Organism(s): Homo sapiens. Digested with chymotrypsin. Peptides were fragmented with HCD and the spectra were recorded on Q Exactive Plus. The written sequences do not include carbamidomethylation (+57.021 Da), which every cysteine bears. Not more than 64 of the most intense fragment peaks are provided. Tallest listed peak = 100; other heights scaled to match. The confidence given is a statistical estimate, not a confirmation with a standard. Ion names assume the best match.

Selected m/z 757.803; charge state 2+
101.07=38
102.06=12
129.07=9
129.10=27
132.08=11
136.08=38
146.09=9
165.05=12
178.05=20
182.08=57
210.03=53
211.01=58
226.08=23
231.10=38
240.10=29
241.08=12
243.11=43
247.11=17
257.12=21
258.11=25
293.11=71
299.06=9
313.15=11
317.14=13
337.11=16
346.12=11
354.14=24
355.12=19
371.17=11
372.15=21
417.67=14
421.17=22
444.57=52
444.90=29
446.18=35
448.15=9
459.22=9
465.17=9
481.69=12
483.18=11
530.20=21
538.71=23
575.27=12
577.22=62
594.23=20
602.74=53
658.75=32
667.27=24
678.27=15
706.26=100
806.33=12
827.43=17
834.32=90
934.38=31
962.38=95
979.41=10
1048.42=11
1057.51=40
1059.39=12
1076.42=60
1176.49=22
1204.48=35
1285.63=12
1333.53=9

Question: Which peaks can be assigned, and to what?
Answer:
- 182.08: y_1
- 317.14: b_2
- 446.18: b_3
- 577.22: b_4
- 706.26: b_5
- 834.32: b_6
- 417.67: b_6++
- 962.38: b_7
- 481.69: b_7++
- 1076.42: b_8
- 538.71: b_8++
- 1204.48: b_9
- 602.74: b_9++
- 1333.53: b_10
- 667.27: b_10++
- 293.11: y_2-H2O
- 421.17: y_3-H2O
- 1059.39: b_8-NH3
- 530.20: b_8-NH3++
- 594.23: b_9-NH3++
- 658.75: b_10-NH3++
- 678.27: a_5
- 806.33: a_6
- 934.38: a_7
- 1048.42: a_8
- 1176.49: a_9
- 240.10: int. EQ-H2O
- 243.11: int. QN
- 257.12: int. QQ
- 258.11: int. EQ
- 354.14: int. NQE-H2O
- 371.17: int. QQN
- 372.15: int. NQE
- 101.07: immonium Q
- 102.06: immonium E
- 136.08: immonium Y

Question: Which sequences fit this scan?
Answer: RCEMEQQNQEY (99%)